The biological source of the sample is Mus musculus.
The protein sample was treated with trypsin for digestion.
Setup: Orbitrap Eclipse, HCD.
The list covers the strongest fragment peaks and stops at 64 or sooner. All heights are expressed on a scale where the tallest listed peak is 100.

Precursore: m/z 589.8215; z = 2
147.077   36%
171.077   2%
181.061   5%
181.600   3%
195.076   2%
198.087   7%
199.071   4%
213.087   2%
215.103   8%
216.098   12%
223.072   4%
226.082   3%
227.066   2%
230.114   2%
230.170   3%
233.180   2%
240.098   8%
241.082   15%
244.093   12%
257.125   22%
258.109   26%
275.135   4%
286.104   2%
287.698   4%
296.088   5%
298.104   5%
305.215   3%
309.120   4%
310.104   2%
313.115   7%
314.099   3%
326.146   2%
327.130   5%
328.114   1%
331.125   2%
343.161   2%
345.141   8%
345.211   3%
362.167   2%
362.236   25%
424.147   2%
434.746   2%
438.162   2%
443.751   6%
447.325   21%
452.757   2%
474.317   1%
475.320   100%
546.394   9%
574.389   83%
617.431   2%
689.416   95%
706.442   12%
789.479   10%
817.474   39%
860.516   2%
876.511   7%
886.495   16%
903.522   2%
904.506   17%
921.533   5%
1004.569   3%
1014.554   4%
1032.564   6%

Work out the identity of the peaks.
475.320: b2+; 689.416: b4+; 574.389: b3+; 817.474: b5+; 147.077: y1+; 258.109: y2-NH3+; 362.236: b1+; 257.125: y2-H2O+; 447.325: a2+; 904.506: b6+; 886.495: b6-H2O+; 216.098: QS internal; 244.093: DQ internal; 789.479: a5+; 546.394: a3+; 345.141: y3-NH3+; 215.103: VD internal; 876.511: a6+; 198.087: QS-H2O internal; 313.115: DQS-H2O internal; 1032.564: b7+; 275.135: y2+; 1014.554: b7-H2O+; 1004.569: a7+; 305.215: tag ion; 331.125: DQS internal; 362.167: y3+; 343.161: VDQ internal

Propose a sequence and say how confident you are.
[+304.2071]-GIVDQSQQ (99%)

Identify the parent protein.
14-3-3 protein zeta/delta (Ywhaz, P63101), residues 140 to 147.

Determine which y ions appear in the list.
y1, y2 and y3.

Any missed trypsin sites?
Missed sites: 0.